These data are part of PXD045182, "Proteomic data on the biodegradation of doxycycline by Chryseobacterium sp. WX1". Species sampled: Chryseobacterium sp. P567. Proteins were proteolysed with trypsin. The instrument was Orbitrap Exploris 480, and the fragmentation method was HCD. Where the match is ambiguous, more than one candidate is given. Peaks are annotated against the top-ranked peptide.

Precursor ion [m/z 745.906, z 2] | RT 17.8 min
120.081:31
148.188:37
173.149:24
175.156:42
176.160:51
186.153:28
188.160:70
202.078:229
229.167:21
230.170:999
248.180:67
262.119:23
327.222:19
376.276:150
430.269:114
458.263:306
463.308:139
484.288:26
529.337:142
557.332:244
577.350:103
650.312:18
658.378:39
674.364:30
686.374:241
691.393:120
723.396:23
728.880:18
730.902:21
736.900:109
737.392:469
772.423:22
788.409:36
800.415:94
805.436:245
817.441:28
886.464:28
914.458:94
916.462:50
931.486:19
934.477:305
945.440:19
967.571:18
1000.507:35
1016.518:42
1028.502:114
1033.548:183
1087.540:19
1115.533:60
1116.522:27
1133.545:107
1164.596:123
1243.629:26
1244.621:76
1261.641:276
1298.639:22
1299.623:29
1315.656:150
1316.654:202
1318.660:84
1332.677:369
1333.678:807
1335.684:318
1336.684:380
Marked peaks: cleaved tag at 230.170, p-NH3++ at 737.392, b2 at 458.263, y6 at 934.477, y5 at 805.436, b3 at 557.332, b4 at 686.374, y7 at 1033.548, y1 at 376.276, a3 at 529.337, y2 at 463.308, y8 at 1164.596, y4 at 691.393, a2 at 430.269, b7 at 1028.502, p-H2O++ at 736.900, y3 at 577.350, b5 at 800.415, b6 at 914.458, b8 at 1115.533, y6-H2O at 916.462, y7-NH3 at 1016.518, a4 at 658.378, y5-NH3 at 788.409, a7 at 1000.507, y4-NH3 at 674.364, a6 at 886.464, a5 at 772.423, a8 at 1087.540, b1 at 327.222
Peptide candidates: {"(+229.16)-PMVENNNSK(+229.16)": "99%"}
Modifications: a TMT 6/10/11-plex tag on the N-terminus and a TMT 6/10/11-plex tag on K9; Formula: C57[13C]8H109N15[15N]2O20S; Explained intensity: 56%; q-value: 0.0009; Protein: 3,4-dihydroxy-2-butanone 4-phosphate synthase (ribB, A0A1Z3W4Q5)